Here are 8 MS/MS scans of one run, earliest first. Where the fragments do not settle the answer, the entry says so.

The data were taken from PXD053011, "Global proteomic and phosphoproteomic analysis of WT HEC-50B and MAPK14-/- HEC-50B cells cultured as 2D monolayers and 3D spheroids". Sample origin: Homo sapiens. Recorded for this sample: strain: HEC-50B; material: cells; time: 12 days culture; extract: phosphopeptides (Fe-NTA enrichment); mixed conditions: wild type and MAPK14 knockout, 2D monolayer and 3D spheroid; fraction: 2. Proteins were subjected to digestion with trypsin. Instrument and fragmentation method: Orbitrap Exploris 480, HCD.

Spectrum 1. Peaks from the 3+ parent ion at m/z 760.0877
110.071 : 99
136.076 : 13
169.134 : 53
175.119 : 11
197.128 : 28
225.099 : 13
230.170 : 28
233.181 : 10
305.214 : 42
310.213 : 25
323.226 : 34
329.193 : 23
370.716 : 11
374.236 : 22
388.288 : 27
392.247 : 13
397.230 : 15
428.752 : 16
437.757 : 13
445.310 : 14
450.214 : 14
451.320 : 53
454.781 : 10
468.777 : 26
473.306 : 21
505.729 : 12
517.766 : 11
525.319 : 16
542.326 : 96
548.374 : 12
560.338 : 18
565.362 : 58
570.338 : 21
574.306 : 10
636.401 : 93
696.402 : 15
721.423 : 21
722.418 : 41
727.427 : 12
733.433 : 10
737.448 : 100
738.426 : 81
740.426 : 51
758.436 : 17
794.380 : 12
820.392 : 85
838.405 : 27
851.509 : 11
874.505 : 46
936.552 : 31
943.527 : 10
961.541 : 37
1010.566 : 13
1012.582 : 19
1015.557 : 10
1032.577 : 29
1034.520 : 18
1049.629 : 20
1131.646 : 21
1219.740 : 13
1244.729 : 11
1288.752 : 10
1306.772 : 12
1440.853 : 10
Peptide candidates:
1) (+304.21)-PAS(+79.97)PTPVIVASHTANK(+304.21) [fairly high, 90%]
2) (+304.21)-PASPT(+79.97)PVIVASHTANK(+304.21) [very low, 10%]
Precursor mass error: +1.5 ppm
Source protein: Coatomer subunit beta' (COPB2, P35606)
Observed mass: 2277.241 Da
Peaks accounted for (best match):
* 451.320 = y1 +K(+304.21)
* 565.362 = y2 +N
* 636.401 = y3 +A
* 737.448 = y4 +T
* 874.505 = y5 +H
* 437.757 = y5(2+)
* 961.541 = y6 +S
* 1032.577 = y7 +A
* 1131.646 = y8 +V
* 1244.729 = y9 +I
* 1440.853 = y11 +PV
* 473.306 = b2 +(+304.21)-PA
* 838.405 = b5 +S(+79.97)PT
* 1034.520 = b7 +PV
* 428.752 = y5-18(2+)
* 943.527 = y6-18
* 1015.557 = y7-17
* 542.326 = b3-98
* 740.426 = b5-98
* 820.392 = b5-18
* 936.552 = b7-98
* 1049.629 = b8-98
* 1219.740 = b10-98
* 1306.772 = b11-98
* 722.418 = b12-98(2+)
* 445.310 = a2
* 727.427 = prec-98(3+)
* 169.134 = int PV-28
* 197.128 = int PV
* 225.099 = int SH
* 310.213 = int PVI
* 110.071 = H immonium
* 305.214 = cleaved tag

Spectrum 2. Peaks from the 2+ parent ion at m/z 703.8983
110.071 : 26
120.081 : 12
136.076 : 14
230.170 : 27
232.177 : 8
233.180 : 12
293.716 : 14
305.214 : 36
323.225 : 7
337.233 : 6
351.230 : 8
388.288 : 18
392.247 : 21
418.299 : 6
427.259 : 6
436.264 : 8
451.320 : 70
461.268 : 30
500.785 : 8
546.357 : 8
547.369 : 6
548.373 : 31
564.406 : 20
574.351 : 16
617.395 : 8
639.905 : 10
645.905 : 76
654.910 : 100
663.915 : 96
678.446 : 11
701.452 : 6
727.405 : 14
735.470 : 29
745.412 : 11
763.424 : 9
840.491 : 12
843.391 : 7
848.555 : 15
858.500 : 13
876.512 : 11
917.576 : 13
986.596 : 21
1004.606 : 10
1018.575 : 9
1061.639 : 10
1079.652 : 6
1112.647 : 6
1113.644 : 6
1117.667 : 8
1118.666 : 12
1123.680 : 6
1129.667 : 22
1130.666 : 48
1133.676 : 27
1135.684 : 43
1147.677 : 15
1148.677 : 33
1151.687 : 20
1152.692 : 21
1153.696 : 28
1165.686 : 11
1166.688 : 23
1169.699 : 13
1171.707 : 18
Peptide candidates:
1) (+304.21)-SS(+79.97)LGNLK(+304.21) [high, 99%]
Precursor mass error: -0.5 ppm
Source protein: Liprin-beta-1 (PPFIBP1, Q86W92)
Observed mass: 1405.782 Da
Peaks accounted for:
* 451.320 = y1 +K(+304.21)
* 564.406 = y2 +L
* 678.446 = y3 +N
* 735.470 = y4 +G
* 848.555 = y5 +L
* 392.247 = b1 +(+304.21)-S
* 843.391 = b5
* 917.576 = y6-98
* 461.268 = b2-98
* 574.351 = b3-98
* 745.412 = b5-98
* 858.500 = b6-98
* 654.910 = prec-98(2+)
* 305.214 = cleaved tag

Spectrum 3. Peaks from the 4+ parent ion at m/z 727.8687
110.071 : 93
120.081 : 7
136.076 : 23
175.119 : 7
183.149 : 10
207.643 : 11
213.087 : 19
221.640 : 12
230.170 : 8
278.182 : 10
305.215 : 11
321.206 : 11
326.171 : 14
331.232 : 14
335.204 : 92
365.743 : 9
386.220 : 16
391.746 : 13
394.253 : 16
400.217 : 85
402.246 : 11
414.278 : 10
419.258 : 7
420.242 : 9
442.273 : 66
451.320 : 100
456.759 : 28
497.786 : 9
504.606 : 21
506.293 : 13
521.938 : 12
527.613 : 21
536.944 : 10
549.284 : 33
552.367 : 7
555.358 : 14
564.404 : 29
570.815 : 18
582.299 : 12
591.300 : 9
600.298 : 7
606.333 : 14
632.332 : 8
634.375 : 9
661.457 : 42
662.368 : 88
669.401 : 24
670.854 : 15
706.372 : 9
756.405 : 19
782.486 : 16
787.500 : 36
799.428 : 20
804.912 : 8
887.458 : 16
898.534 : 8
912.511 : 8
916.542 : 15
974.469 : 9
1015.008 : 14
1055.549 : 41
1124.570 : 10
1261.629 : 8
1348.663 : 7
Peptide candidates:
1) (+304.21)-HINLPDLVQQSHS(+79.97)PAGTPTEGLGR [fairly high, 90%]
Precursor mass error: -3.7 ppm
Source protein: TRAF2 and NCK-interacting protein kinase (TNIK, Q9UKE5)
Observed mass: 2907.446 Da
Peaks accounted for:
* 175.119 = y1 +R
* 402.246 = y4 +GLG
* 632.332 = y6 +TE
* 887.458 = y9 +GTP
* 1055.549 = y11 +PA
* 442.273 = b1 +(+304.21)-H
* 221.640 = b1(2+)
* 555.358 = b2 +I
* 278.182 = b2(2+)
* 669.401 = b3 +N
* 335.204 = b3(2+)
* 782.486 = b4 +L
* 391.746 = b4(2+)
* 497.786 = b6(2+) +PD
* 1124.570 = y12-98
* 1261.629 = y13-98
* 1348.663 = y14-98
* 1015.008 = y20-98(2+)
* 414.278 = a1
* 326.171 = int LPD
* 110.071 = H immonium
* 305.215 = cleaved tag

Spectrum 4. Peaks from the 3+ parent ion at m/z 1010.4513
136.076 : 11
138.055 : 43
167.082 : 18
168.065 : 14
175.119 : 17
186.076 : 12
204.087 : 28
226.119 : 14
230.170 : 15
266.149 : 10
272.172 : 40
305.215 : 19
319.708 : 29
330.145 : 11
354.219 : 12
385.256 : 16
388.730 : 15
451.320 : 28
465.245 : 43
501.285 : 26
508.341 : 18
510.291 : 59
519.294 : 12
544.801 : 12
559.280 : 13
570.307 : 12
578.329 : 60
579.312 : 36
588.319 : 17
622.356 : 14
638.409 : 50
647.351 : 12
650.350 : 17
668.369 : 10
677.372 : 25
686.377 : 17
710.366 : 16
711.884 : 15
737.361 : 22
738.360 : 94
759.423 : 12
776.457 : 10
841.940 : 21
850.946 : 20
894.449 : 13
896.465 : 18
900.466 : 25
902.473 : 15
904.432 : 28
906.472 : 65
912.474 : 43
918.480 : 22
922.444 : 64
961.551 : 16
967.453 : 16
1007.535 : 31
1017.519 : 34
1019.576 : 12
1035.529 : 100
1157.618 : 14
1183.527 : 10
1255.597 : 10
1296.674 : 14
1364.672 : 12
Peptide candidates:
1) (+304.21)-C(+57.02)IC(+57.02)PSLPYS(+79.97)PVSS(+79.97)PQSS(+79.97)PRLPR [medium, 70%]
2) (+304.21)-C(+57.02)IC(+57.02)PSLPYSPVS(+79.97)S(+79.97)PQSS(+79.97)PRLPR [very low, 15%]
3) (+304.21)-C(+57.02)IC(+57.02)PSLPYS(+79.97)PVS(+79.97)SPQSS(+79.97)PRLPR [very low, 5%]
Source protein: Calcium/calmodulin-dependent protein kinase kinase 2 (CAMKK2, Q96RR4)
Observed mass: 3028.332 Da
Peaks accounted for (best match):
* 175.119 = y1 +R
* 272.172 = y2 +P
* 385.256 = y3 +L
* 638.409 = y5 +PR
* 319.708 = y5(2+)
* 559.280 = y9(2+)
* 465.245 = b1 +(+304.21)-C(+57.02)
* 578.329 = b2 +I
* 738.360 = b3 +C(+57.02)
* 922.444 = b5 +PS
* 1035.529 = b6 +L
* 354.219 = y6-98(2+)
* 1019.576 = y9-98
* 510.291 = y9-98(2+)
* 904.432 = b5-18
* 1017.519 = b6-18
* 1364.672 = b9-98
* 710.366 = a3
* 894.449 = a5
* 1007.535 = a6
* 226.119 = int PQ
* 136.076 = Y immonium
* 305.215 = cleaved tag

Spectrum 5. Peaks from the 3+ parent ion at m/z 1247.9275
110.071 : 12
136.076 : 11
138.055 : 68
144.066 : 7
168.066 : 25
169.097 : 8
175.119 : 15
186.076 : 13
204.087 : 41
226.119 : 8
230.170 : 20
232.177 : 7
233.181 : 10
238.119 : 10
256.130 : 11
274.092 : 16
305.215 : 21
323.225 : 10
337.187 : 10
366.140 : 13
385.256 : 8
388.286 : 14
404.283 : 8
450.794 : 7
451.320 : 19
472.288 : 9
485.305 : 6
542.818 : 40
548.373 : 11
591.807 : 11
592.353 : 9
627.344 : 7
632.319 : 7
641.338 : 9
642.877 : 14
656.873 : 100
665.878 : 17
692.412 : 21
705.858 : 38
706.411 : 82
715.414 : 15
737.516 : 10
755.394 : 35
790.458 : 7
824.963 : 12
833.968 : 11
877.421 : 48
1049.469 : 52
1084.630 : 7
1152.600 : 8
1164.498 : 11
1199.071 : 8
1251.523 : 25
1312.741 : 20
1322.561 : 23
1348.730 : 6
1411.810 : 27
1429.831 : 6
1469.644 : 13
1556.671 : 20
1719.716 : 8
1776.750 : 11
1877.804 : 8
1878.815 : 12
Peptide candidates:
1) (+304.21)-K(+304.21)YS(+79.97)DVEVPASVTGYSFASDGDSGTC(+57.02)SPLR picked at isotope +1 [high, 99%]
Source protein: Alpha-adducin (ADD1, P35611)
Observed mass: 3740.761 Da (M+1 peak)
Peaks accounted for:
* 175.119 = y1 +R
* 385.256 = y3 +PL
* 472.288 = y4 +S
* 632.319 = y5 +C(+57.02)
* 877.421 = y8 +SGT
* 1049.469 = y10 +GD
* 1164.498 = y11 +D
* 1251.523 = y12 +S
* 1322.561 = y13 +A
* 1469.644 = y14 +F
* 1556.671 = y15 +S
* 1719.716 = y16 +Y
* 1776.750 = y17 +G
* 1877.804 = y18 +T
* 737.516 = b1 +(+304.21)-K(+304.21)
* 450.794 = b2(2+) +Y
* 591.807 = b4(2+) +S(+79.97)D
* 641.338 = b5(2+) +V
* 705.858 = b6(2+) +E
* 755.394 = b7(2+) +V
* 485.305 = b3-98(2+)
* 1084.630 = b4-98
* 542.818 = b4-98(2+)
* 592.353 = b5-98(2+)
* 1312.741 = b6-98
* 656.873 = b6-98(2+)
* 1411.810 = b7-98
* 706.411 = b7-98(2+)
* 790.458 = b9-98(2+)
* 833.968 = b10-98(2+)
* 169.097 = int PA
* 238.119 = int PAS-18
* 256.130 = int PAS
* 136.076 = Y immonium
* 305.215 = cleaved tag
* 1878.815 = y18 isotope

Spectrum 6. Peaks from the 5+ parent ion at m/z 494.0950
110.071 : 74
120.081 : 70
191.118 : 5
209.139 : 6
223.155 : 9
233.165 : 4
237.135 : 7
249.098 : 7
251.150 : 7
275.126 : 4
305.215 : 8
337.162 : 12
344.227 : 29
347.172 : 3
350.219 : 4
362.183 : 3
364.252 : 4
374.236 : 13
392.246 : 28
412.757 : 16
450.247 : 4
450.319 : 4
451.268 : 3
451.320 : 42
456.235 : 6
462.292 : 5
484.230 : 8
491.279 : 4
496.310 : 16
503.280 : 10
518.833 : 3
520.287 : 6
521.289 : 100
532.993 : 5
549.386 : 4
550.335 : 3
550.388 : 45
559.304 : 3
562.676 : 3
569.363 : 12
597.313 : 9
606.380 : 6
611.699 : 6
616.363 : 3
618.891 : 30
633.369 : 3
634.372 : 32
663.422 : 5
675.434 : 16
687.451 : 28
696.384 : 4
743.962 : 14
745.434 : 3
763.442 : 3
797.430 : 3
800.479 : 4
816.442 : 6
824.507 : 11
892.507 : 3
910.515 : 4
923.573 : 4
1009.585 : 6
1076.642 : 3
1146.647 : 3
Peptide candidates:
1) (+304.21)-SELFAQHIVTIVHHVK(+304.21) [high, 99%]
Precursor mass error: -0.7 ppm
Source protein: Thyroid hormone receptor-associated protein 3 (THRAP3, Q9Y2W1)
Observed mass: 2465.439 Da
Peaks accounted for:
* 451.320 = y1 +K(+304.21)
* 550.388 = y2 +V
* 687.451 = y3 +H
* 344.227 = y3(2+)
* 824.507 = y4 +H
* 412.757 = y4(2+)
* 923.573 = y5 +V
* 462.292 = y5(2+)
* 518.833 = y6(2+) +I
* 569.363 = y7(2+) +T
* 618.891 = y8(2+) +V
* 675.434 = y9(2+) +I
* 743.962 = y10(2+) +H
* 496.310 = y10(3+)
* 562.676 = y12(3+) +AQ
* 611.699 = y13(3+) +F
* 392.246 = b1 +(+304.21)-S
* 521.289 = b2 +E
* 634.372 = b3 +L
* 559.304 = b7(2+)
* 503.280 = b2-18
* 616.363 = b3-18
* 364.252 = a1
* 606.380 = a3
* 209.139 = int VH-28
* 223.155 = int HI-28
* 237.135 = int VH
* 251.150 = int HI
* 275.126 = int HH
* 337.162 = int AQH
* 347.172 = int FAQ
* 350.219 = int HIV
* 450.247 = int AQHI
* 451.268 = int HIVT
* 484.230 = int FAQH
* 110.071 = H immonium
* 120.081 = F immonium
* 305.215 = cleaved tag

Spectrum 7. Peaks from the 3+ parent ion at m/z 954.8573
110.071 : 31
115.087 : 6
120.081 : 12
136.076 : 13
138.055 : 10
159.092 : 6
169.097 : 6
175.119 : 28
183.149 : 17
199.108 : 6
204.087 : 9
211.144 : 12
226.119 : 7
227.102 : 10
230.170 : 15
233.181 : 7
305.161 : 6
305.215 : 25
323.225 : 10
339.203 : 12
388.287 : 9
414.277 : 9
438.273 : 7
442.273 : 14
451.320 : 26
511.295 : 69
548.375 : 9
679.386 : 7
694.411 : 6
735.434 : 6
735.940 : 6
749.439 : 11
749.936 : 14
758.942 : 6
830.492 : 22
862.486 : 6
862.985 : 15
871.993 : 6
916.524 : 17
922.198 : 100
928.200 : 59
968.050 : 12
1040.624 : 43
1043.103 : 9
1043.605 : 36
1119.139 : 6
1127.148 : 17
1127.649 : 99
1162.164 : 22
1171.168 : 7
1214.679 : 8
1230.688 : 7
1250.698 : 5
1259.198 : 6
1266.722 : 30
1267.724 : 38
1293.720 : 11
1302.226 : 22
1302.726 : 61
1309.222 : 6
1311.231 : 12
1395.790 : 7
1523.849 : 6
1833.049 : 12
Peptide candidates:
1) (+304.21)-HS(+79.97)PAPRPLVQQPEPLPIQVAFR picked at isotope +1 [fairly high, 90%]
Source protein: Rho family-interacting cell polarization regulator 1 (RIPOR1, Q6ZS17)
Observed mass: 2861.550 Da (M+1 peak)
Peaks accounted for:
* 175.119 = y1 +R
* 830.492 = y7
* 1040.624 = y9 +PL
* 1266.722 = y11 +PE
* 916.524 = y16(2+)
* 1043.103 = y18(2+) +PR
* 1127.148 = y20(2+) +PA
* 442.273 = b1 +(+304.21)-H
* 305.161 = y2-17
* 511.295 = b2-98
* 679.386 = b4-98
* 749.439 = b11-98(2+)
* 862.486 = b13-98(2+)
* 414.277 = a1
* 339.203 = int PIQ
* 438.273 = int PLVQ
* 110.071 = H immonium
* 120.081 = F immonium
* 305.215 = cleaved tag
* 749.936 = b11-98(2+) isotope
* 862.985 = b13-98(2+) isotope
* 1043.605 = y18(2+) isotope
* 1127.649 = y20(2+) isotope
* 1267.724 = y11 isotope

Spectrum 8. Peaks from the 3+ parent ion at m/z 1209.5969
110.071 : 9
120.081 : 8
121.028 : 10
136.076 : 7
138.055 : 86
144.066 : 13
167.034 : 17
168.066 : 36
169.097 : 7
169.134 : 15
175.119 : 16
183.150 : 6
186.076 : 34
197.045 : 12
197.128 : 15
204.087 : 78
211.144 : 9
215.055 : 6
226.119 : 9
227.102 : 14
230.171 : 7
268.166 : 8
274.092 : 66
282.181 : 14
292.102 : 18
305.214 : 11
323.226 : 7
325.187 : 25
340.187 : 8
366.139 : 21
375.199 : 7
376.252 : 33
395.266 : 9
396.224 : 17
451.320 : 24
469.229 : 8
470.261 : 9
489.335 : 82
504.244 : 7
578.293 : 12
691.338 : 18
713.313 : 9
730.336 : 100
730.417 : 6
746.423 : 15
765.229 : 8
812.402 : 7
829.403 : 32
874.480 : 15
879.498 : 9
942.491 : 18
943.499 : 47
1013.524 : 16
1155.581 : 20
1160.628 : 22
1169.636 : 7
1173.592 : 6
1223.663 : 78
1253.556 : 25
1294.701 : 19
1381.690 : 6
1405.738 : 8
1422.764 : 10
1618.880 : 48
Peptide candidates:
1) (+304.21)-ALPC(+57.02)QS(+79.97)PDPELEAGSAPVQAPLALVPEEAER picked at isotope +1 [high, 99%]
Source protein: Period circadian protein homolog 1 (PER1, O15534)
Observed mass: 3625.769 Da (M+1 peak)
Peaks accounted for:
* 175.119 = y1 +R
* 375.199 = y3 +AE
* 504.244 = y4 +E
* 730.336 = y6 +PE
* 829.403 = y7 +V
* 942.491 = y8 +L
* 1013.524 = y9 +A
* 1223.663 = y11 +PL
* 1294.701 = y12 +A
* 1422.764 = y13 +Q
* 1618.880 = y15 +PV
* 376.252 = b1 +(+304.21)-A
* 489.335 = b2 +L
* 746.423 = b4 +PC(+57.02)
* 874.480 = b5 +Q
* 1253.556 = b8 +S(+79.97)PD
* 713.313 = y6-17
* 1405.738 = y13-17
* 943.499 = b6-98
* 1155.581 = b8-98
* 1381.690 = b10-98
* 169.097 = int AP
* 169.134 = int PV-28
* 183.150 = int LP-28
* 197.128 = int PV
* 211.144 = int LP
* 227.102 = int PE
* 268.166 = int APV
* 282.181 = int APL
* 325.187 = int PVQ
* 340.187 = int PEL
* 395.266 = int PLAL
* 396.224 = int APVQ
* 469.229 = int PELE
* 765.229 = int PC(+57.02)QS(+79.97)PD
* 305.214 = cleaved tag